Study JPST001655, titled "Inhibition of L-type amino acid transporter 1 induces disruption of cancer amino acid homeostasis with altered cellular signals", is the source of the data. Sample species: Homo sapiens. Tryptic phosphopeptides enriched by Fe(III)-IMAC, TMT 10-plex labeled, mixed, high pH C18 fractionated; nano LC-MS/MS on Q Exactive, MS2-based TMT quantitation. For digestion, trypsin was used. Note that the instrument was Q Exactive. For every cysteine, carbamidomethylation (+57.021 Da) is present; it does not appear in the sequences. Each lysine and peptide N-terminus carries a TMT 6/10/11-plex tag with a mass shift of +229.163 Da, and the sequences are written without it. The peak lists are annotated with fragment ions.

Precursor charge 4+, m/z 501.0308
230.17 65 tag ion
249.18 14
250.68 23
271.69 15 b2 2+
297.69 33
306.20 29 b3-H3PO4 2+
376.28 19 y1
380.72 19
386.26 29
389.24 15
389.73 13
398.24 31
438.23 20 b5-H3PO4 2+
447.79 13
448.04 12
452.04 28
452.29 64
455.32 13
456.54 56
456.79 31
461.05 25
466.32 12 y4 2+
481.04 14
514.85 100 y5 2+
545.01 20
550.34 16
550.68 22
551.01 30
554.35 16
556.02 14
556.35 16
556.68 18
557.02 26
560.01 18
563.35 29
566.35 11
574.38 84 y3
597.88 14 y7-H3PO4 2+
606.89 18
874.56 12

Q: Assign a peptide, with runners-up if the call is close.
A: RRS[Phospho]PS[Phospho]PKPTK - confident

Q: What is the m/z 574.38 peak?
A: m/z 574.38 is labelled y3, which refers to the last 3 residues (PTK), charge 1+.

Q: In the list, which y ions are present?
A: y1, y3, y4 and y5.

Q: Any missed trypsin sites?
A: 2 missed, following R1 and R2.

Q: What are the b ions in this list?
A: b2.